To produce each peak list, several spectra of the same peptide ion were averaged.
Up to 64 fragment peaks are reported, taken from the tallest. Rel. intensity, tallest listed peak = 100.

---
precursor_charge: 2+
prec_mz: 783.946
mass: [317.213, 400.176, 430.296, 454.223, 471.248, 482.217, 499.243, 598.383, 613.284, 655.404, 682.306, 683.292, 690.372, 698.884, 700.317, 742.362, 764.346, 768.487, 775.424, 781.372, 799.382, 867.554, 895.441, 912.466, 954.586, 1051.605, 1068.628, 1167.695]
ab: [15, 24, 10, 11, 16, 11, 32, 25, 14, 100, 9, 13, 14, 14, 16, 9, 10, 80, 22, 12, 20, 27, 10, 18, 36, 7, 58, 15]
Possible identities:
  AVN(+0.98)NVNSVIGPALIGK, probability 65%
  AVNN(+0.98)VNSVIGPALIGK, probability 30%
The fragments leave the site open.
Peak identities, taking the likeliest candidate: 317.213 (y3), 430.296 (y4), 598.383 (y6), 655.404 (y7), 768.487 (y8), 867.554 (y9), 954.586 (y10), 1068.628 (y11), 1167.695 (y12), 698.884 (y14^2+), 400.176 (b4), 499.243 (b5), 613.284 (b6), 700.317 (b7), 799.382 (b8), 912.466 (b9), 1051.605 (y11-17), 690.372 (y14-17^2+), 482.217 (b5-17), 682.306 (b7-18), 683.292 (b7-17), 781.372 (b8-18), 895.441 (b9-17), 471.248 (a5), 775.424 (precursor-17^2+)

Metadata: organism=Zea mays. MS/MS fragmentation: CID.